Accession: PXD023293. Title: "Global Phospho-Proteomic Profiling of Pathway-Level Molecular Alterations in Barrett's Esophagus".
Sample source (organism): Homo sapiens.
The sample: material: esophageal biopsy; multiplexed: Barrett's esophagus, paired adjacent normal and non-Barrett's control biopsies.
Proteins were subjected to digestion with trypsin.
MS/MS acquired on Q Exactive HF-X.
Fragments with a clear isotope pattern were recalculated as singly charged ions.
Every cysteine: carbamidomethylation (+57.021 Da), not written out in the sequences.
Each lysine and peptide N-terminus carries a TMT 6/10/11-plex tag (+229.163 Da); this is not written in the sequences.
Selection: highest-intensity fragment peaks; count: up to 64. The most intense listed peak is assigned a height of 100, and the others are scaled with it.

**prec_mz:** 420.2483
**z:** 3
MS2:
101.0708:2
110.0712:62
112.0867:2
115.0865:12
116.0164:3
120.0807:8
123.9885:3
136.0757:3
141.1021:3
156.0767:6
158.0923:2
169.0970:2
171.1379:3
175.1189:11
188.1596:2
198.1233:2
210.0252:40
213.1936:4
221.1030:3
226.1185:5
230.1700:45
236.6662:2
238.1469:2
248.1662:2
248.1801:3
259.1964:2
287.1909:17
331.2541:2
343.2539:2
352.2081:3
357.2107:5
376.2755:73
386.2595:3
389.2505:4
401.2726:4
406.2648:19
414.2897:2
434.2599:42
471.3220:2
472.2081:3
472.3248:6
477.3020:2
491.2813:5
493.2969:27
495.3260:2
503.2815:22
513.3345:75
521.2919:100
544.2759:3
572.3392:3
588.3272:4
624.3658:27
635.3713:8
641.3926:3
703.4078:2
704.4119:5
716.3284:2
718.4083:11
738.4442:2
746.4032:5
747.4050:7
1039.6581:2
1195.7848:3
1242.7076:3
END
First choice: GFSPQHK
Posterior probability: 99%
Mods: only the fixed ones | Monoisotopic mass: 1257.7236 Da | Share of listed intensity explained: 74% | Bond coverage: 6 of 6 | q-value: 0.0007 | Protein match: Protein phosphatase 3 catalytic subunit alpha (PPP3CA, Q08209) | Protein positions: 460-466 | Organism: Homo sapiens | Precursor neutral mass: 1257.723 Da
Matched peaks:
ion	m/z
imm. Q	101.0708
imm. H	110.0712
imm. F	120.0807
internal PQ-CO	198.1233
internal PQ	226.1185
whole tag	230.1700
a1	259.1964
b1	287.1909
y1	376.2755
a2	406.2648
b2	434.2599
a3	493.2969
y2-H2O	495.3260
b3-H2O	503.2815
y2	513.3345
b3	521.2919
y3-NH3	624.3658
y3	641.3926
a5	718.4083
y4	738.4442
b5	746.4032